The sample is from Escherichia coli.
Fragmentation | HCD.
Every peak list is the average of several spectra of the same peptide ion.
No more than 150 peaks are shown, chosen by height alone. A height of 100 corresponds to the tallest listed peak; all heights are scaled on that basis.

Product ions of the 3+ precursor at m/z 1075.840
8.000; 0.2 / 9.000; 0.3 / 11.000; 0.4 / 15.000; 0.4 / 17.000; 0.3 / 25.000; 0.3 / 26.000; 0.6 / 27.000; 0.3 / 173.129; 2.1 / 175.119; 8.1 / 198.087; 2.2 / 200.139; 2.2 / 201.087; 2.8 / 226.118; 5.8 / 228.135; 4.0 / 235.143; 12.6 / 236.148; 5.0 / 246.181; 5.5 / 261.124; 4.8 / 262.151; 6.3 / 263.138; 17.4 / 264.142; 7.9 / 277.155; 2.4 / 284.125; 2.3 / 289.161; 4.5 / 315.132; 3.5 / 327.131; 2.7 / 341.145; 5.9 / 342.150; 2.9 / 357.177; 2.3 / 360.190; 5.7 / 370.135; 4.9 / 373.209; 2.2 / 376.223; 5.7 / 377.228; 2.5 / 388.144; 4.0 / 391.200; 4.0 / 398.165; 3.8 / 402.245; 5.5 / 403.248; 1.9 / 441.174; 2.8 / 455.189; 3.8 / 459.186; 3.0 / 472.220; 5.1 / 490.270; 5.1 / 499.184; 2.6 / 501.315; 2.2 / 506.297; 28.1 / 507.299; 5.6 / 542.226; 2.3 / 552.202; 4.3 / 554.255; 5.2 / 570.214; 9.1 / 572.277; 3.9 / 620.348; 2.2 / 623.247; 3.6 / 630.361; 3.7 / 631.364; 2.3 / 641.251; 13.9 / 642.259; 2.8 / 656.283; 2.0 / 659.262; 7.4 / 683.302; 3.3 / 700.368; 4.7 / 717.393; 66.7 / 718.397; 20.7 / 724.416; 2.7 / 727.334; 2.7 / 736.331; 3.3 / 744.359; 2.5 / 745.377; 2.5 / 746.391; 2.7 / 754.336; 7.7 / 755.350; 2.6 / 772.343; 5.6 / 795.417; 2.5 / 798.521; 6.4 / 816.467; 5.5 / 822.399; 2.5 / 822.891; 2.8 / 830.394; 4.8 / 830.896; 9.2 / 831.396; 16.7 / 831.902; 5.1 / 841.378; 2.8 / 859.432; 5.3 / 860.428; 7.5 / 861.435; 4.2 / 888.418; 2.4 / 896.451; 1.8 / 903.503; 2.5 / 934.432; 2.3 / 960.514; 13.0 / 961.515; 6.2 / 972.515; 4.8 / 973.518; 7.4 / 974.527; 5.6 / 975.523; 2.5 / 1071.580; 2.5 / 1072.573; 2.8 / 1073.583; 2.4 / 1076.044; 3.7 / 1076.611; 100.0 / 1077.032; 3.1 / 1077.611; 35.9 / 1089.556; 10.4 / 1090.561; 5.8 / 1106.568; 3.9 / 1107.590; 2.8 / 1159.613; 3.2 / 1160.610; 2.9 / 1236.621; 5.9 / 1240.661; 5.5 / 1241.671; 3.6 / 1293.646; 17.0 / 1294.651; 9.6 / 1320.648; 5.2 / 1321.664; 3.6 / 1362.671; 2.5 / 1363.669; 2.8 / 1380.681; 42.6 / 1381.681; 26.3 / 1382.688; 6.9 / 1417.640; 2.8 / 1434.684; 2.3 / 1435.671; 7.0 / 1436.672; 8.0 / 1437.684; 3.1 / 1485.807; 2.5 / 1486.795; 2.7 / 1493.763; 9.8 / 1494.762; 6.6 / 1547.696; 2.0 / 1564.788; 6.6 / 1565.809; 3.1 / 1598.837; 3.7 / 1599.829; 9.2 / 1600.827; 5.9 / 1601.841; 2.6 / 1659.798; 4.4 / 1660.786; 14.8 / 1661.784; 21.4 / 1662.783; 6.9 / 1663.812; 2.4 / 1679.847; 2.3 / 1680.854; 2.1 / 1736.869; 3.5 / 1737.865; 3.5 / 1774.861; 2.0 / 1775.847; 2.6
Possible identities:
#1 SYYM(ox)TNAVKAEGGTGDAISGFEGSVPNPYVK | confident
Formula: C142H213N35O49S; Share of listed intensity explained: 39%; Cleavages seen: 12 of 30; Protein: 6-phospho-beta-glucosidase BglA (bglA, Q46829); Species: Escherichia coli; Residues whose order the peaks leave open: S1-D16, P26-N27, P28-Y29, V30-K31
Labelled peaks: 200.139 = internal KA, 201.087 = internal AE, 235.143 = internal YV-CO, 236.148 = internal YV-CO 13C, 246.181 = y2, 261.124 = internal PY, 263.138 = internal YV, 315.132 = internal AEGG, 327.131 = internal YY, 357.177 = internal GDAI, 360.190 = internal PYV, 472.220 = internal PNPY, 506.297 = y4, 507.299 = y4 13C, 700.368 = y6-NH3, 717.393 = y6, 718.397 = y6 13C, 736.331 = b14-H2O^2+, 816.467 = y7, 903.503 = y8, 960.514 = y9, 961.515 = y9 13C, 1089.556 = y10, 1090.561 = y10 13C, 1236.621 = y11, 1293.646 = y12, 1294.651 = y12 13C, 1362.671 = y13-H2O, 1363.669 = y13-H2O 13C, 1380.681 = y13, 1381.681 = y13 13C, 1382.688 = y13 13C2, 1493.763 = y14, 1494.762 = y14 13C, 1564.788 = y15, 1565.809 = y15 13C